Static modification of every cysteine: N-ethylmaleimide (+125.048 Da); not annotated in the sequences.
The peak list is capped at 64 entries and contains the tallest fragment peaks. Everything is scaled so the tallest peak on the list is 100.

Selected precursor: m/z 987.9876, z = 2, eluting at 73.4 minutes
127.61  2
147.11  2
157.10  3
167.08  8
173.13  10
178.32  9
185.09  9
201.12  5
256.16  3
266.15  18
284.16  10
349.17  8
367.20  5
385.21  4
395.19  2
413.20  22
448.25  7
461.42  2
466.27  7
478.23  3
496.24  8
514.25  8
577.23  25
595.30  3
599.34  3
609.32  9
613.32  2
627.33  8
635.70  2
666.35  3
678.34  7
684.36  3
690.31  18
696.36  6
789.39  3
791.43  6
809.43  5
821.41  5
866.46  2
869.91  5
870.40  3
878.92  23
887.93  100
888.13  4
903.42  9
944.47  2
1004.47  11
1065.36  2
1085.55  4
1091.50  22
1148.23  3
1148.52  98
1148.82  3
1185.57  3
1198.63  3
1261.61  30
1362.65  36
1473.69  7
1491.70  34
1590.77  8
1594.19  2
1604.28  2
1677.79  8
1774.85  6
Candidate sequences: {"SLPSVETLGSTNVICSDK": "99%"}
Mods: only the fixed ones
Monoisotopic mass: 1973.9616 Da
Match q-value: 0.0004
Assignments: 147.11 y1 | 157.10 PS-CO internal | 167.08 PS-H2O internal | 173.13 a2 | 185.09 PS internal | 201.12 b2 | 266.15 PSV-H2O internal | 284.16 PSV internal | 349.17 y3 | 367.20 b4-H2O | 385.21 b4 | 413.20 PSVE internal | 466.27 b5-H2O | 514.25 PSVET internal | 577.23 y4 | 595.30 b6-H2O | 613.32 b6 | 627.33 PSVETL internal | 690.31 y5 | 696.36 b7-H2O | 789.39 y6 | 809.43 b8-H2O | 866.46 b9-H2O | 878.92 y16-H2O²⁺ | 887.93 y16²⁺ | 903.42 y7 | 944.47 y17²⁺ | 1004.47 y8 | 1091.50 y9 | 1148.52 y10 | 1261.61 y11 | 1362.65 y12 | 1473.69 y13-H2O | 1491.70 y13 | 1590.77 y14 | 1677.79 y15 | 1774.85 y16

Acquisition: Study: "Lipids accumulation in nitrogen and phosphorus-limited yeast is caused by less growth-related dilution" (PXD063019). The study covers Yarrowia lipolytica and Rhodotorula toruloides. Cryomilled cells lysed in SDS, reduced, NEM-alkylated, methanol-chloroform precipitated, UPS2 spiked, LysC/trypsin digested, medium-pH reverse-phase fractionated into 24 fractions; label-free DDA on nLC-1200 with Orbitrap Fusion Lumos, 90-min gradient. Sample conditions: strain: IFO0880; material: cells; method: label-free data-dependent acquisition, Orbitrap Fusion Lumos. Proteolytic enzyme: trypsin. Ions fragmented via HCD.